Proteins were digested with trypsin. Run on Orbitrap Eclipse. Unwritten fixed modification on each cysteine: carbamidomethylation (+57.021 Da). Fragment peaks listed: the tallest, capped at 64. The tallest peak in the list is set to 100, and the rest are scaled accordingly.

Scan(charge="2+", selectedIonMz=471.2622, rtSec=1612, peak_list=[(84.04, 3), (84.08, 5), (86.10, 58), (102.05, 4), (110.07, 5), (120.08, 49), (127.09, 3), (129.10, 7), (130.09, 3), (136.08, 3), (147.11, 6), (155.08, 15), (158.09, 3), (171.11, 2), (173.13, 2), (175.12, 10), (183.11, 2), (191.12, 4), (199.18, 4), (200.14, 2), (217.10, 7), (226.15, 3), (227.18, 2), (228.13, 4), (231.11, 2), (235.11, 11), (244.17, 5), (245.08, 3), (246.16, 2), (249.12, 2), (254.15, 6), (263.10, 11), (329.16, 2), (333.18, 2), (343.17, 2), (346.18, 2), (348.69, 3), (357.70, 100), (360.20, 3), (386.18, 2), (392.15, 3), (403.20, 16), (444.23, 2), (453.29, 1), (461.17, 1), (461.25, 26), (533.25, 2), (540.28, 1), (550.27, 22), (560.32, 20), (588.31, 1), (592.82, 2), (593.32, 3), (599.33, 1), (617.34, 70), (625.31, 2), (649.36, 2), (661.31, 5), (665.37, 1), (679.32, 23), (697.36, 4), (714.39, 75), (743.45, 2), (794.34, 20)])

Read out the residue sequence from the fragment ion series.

In neutral form, the 2+ precursor at m/z 471.2622 has a mass of 940.510 Da.

y ladder, read from the C-terminal end, beginning with water plus a proton (19.018):
y1 175.12: +156.10 = R
y2 246.16: +71.04 = A
y3 360.20: +114.04 = N
y4 461.25: +101.05 = T
y5 560.32: +99.07 = V
y6 617.34: +57.02 = G
y7 714.39: +97.05 = P
Intact peptide (MH+) less the final y ion: 227.13 = tentatively A + R, or L/I + N, or Q + V, order unknown

Reading, N- to C-terminus: <gap 227.13>PGVTNAR (unresolved stretches are given as masses).

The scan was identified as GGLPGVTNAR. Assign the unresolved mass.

Gap 227.13 -> GGL (227.127)
Total: 940.509 Da calculated, 940.510 Da from the precursor.

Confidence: secure
Assigned peaks:
m/z 357.70: y7++
m/z 714.39: y7
m/z 617.34: y6
m/z 86.10: immonium L/I
m/z 461.25: y4
m/z 560.32: y5
m/z 155.08: PG internal
m/z 175.12: y1
m/z 254.15: PGV internal
m/z 228.13: b3
m/z 697.36: y7-NH3
m/z 127.09: PG-CO internal
m/z 360.20: y3
m/z 158.09: y1-NH3
m/z 348.69: y7-H2O++
m/z 246.16: y2
m/z 200.14: a3
m/z 171.11: GL internal
m/z 343.17: y3-NH3
m/z 599.33: y6-H2O
m/z 540.28: PGVTNA internal